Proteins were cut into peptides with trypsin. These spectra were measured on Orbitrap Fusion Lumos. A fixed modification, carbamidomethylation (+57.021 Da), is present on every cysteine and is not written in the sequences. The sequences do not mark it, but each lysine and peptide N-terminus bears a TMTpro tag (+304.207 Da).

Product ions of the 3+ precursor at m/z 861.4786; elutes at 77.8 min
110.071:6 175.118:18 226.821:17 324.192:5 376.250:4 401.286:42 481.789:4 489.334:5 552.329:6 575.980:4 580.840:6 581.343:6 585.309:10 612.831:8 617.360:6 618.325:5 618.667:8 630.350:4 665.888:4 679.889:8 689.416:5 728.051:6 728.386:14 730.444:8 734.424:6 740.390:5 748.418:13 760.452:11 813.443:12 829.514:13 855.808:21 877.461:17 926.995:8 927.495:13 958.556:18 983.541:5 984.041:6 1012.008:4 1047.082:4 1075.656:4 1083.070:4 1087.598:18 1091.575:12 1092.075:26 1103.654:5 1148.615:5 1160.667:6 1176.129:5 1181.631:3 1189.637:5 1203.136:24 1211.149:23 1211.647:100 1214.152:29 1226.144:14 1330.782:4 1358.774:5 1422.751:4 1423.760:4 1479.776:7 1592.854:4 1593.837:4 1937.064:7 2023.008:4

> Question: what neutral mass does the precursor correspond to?
Multiplying (m/z − 1.00728) by 3 gives a neutral mass of 2581.414 Da.

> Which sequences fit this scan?
GERPFVLGPTHEEVITDLIR
Confidence: 0.99

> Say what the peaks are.
| m/z | ion |
|---|---|
| 110.071 | Imm-H |
| 175.118 | y1+ |
| 324.192 | b3++ |
| 401.286 | y3+ |
| 552.329 | b7++ |
| 580.840 | b8++ |
| 581.343 | b8++ M+1 |
| 612.831 | y10++ |
| 617.360 | y5+ |
| 630.350 | b3-NH3+ |
| 679.889 | b10++ |
| 730.444 | y6+ |
| 740.390 | y13++ |
| 748.418 | b11++ |
| 829.514 | y7+ |
| 855.808 | prec-NH3+++ |
| 877.461 | b13++ |
| 926.995 | b14++ |
| 927.495 | b14++ M+1 |
| 958.556 | y8+ |
| 983.541 | b15++ |
| 984.041 | b15++ M+1 |
| 1075.656 | a7+ |
| 1083.070 | b17-NH3++ |
| 1087.598 | y9+ |
| 1091.575 | b17++ |
| 1092.075 | b17++ M+1 |
| 1103.654 | b7+ |
| 1160.667 | b8+ |
| 1330.782 | a10+ |
| 1358.774 | b10+ |
| 1422.751 | y12+ |
| 1423.760 | y12+ M+1 |
| 1479.776 | y13+ |
| 1592.854 | y14+ |